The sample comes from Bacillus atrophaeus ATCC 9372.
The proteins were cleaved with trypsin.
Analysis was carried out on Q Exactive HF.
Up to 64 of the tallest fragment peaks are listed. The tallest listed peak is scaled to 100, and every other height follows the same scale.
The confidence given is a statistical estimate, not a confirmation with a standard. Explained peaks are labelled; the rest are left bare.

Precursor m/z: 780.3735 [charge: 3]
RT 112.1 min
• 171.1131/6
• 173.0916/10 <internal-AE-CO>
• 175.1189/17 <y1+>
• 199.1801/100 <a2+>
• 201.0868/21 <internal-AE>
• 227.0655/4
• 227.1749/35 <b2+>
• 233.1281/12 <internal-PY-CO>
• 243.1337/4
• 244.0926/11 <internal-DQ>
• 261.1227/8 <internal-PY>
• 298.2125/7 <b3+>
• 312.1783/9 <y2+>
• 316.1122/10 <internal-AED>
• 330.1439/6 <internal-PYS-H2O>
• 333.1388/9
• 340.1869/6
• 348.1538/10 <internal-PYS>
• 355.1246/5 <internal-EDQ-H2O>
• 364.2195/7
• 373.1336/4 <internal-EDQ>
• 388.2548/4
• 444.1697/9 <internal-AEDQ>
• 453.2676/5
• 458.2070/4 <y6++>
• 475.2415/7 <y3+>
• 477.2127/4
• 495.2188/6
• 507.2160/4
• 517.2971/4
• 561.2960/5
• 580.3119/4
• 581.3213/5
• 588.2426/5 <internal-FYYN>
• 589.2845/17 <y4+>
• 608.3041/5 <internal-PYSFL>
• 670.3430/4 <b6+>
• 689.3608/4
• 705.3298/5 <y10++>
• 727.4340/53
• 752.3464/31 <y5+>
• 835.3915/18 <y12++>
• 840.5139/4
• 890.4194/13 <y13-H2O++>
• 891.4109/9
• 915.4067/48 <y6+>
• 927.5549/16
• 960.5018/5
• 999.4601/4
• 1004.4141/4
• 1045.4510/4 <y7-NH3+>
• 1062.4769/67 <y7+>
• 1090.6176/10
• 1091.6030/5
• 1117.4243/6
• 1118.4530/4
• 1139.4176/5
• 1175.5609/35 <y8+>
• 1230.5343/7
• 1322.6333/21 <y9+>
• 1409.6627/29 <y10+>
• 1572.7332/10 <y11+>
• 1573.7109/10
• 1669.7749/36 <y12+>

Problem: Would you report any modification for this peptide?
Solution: The answer is no.

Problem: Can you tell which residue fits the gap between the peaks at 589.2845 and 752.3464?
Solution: A difference of 163.0619 is observed; it matches tyrosine (Y), residue mass 163.0633.

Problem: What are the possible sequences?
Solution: LIAEDQPYSFLFYYNYHR (confidence 99%)

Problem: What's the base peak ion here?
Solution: m/z 199.1801 corresponds to a2+, i.e. the first 2 residues (LI), charge 1+, minus CO.

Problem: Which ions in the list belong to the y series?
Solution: y1, y2, y3, y4, y5, y6, y7, y8, y9, y10, y11 and y12.